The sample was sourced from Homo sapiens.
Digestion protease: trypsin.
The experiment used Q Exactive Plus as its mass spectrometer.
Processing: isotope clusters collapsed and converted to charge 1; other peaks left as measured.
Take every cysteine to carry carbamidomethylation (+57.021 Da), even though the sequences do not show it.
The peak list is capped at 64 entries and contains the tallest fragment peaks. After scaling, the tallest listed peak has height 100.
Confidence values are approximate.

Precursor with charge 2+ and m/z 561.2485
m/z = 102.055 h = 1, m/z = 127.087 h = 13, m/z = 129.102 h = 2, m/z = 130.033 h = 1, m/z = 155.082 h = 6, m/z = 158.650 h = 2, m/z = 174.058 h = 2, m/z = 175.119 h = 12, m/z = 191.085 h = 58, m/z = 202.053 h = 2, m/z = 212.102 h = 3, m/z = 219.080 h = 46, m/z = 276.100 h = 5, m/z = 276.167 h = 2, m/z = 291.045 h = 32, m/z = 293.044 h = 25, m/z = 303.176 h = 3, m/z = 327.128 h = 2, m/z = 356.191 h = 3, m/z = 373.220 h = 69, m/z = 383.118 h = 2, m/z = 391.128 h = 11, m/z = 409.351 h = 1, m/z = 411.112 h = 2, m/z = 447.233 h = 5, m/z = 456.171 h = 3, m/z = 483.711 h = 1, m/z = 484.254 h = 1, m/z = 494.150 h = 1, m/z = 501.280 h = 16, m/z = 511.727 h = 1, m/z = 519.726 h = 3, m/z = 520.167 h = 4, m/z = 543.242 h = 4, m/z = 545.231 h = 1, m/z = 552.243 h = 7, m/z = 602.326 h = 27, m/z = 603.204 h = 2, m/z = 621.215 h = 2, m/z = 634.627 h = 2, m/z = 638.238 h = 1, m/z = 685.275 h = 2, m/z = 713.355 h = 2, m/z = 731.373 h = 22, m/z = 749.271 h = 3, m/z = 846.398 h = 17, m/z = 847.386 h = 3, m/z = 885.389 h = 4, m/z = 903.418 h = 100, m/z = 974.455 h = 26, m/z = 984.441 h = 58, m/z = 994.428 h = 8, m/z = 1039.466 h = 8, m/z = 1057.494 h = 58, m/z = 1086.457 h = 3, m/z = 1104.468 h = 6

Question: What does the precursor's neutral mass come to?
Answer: Neutral mass: 1120.482 Da; formula: (m/z − 1.00728) × 2.

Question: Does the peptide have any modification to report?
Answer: Yes. Mods: oxidation on M1.

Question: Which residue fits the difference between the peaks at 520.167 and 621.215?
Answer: Between the peaks lies a gap of 101.048, matching threonine (T), for which the residue mass is 101.048.

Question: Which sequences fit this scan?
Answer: M(+15.99)AGDETQPTR
How sure: high
Lower-ranked matches: none close

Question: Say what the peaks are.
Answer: 102.06 [E immonium] | 155.08 [b2-CH4SO] | 175.12 [y1] | 191.09 [a2] | 212.10 [b3-CH4SO] | 219.08 [b2] | 276.10 [b3] | 276.17 [y2] | 327.13 [b4-CH4SO] | 356.19 [y3-NH3] | 373.22 [y3] | 391.13 [b4] | 456.17 [b5-CH4SO] | 484.25 [y4-NH3] | 501.28 [y4] | 520.17 [b5] | 552.24 [parent-H2O++] | 602.33 [y5] | 603.20 [b6-H2O] | 621.22 [b6] | 713.36 [y6-H2O] | 731.37 [y6] | 749.27 [b7] | 846.40 [y7] | 903.42 [y8] | 974.46 [y9]

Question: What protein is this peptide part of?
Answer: Splicing regulatory glutamine/lysine-rich protein 1 (SREK1, Q8WXA9), residues 98 to 107.